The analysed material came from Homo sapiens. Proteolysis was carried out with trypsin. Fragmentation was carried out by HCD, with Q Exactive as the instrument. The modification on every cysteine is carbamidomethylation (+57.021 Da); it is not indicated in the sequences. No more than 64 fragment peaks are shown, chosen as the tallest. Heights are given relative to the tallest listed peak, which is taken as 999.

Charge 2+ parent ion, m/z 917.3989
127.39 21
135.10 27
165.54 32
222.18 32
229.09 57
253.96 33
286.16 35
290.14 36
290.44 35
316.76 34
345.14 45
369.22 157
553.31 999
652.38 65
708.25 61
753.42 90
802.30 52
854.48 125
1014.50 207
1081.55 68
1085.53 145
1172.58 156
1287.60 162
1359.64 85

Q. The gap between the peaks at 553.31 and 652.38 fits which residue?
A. That is a gap of 99.07, so it matches valine (V) (residue mass 99.07).

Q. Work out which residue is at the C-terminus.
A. R (arginine).

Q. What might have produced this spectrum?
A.
- ADSDSADSACTTVPSPPR, high

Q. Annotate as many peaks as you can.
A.
345.14  int ADSA
369.22  y3+
553.31  y5+
652.38  y6+
753.42  y7+
854.48  y8+
1014.50  y9+
1085.53  y10+
1172.58  y11+
1287.60  y12+

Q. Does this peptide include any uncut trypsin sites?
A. No site was missed.

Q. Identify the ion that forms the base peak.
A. m/z 553.31 is assigned as y5+, that is, the last 5 residues (PSPPR), charge 1+.

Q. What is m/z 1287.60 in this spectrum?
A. It is y12+ at m/z 1287.60: the last 12 residues (DSACTTVPSPPR), charge 1+.